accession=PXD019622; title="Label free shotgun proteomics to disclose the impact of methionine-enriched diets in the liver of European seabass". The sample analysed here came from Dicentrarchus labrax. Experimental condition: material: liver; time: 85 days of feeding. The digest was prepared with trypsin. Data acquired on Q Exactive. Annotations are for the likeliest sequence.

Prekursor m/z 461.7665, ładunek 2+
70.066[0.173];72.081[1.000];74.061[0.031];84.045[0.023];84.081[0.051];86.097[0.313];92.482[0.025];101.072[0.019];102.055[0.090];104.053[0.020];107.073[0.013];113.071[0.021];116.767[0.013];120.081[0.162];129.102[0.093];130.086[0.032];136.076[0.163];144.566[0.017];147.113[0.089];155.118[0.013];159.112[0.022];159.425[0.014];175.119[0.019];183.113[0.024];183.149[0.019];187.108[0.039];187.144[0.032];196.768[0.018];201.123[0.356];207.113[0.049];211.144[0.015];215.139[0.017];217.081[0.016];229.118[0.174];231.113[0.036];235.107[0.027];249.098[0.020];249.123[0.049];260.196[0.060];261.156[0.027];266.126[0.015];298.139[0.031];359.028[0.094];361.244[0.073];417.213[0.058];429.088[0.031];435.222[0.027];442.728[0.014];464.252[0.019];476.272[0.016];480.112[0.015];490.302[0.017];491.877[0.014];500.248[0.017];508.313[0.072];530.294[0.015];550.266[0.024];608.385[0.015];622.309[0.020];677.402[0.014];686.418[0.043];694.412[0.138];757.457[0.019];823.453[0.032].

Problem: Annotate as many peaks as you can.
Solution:
* 147.11 = y1
* 260.20 = y2
* 361.24 = y3
* 508.31 = y4
* 694.41 = y6
* 823.45 = y7
* 229.12 = b2
* 129.10 = y1-H2O
* 130.09 = y1-NH3
* 490.30 = y4-H2O
* 298.14 = b3-H2O
* 201.12 = a2
* 159.11 = internal SV-CO
* 187.11 = internal SV
* 187.14 = internal TL-CO
* 215.14 = internal TL
* 217.08 = internal ES
* 231.11 = internal FT-H2O
* 249.12 = internal FT
* 435.22 = internal SVFT
* 72.08 = immonium V
* 74.06 = immonium T
* 84.05 = immonium E-H2O
* 84.08 = immonium K-NH3
* 86.10 = immonium L/I
* 102.06 = immonium E
* 120.08 = immonium F

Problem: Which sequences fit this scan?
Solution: VESVFTLK (confident)

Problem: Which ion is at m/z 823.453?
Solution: The peak at m/z 823.453 is assigned to y7, which represents the last 7 residues (ESVFTLK), charge 1+.

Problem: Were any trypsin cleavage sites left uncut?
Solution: Zero.

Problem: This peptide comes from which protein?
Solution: Collagen type VI alpha 6 chain (LOC127362986, A0A8P4G331), residues 1036 to 1043; it is shared, with other genes numbering 1.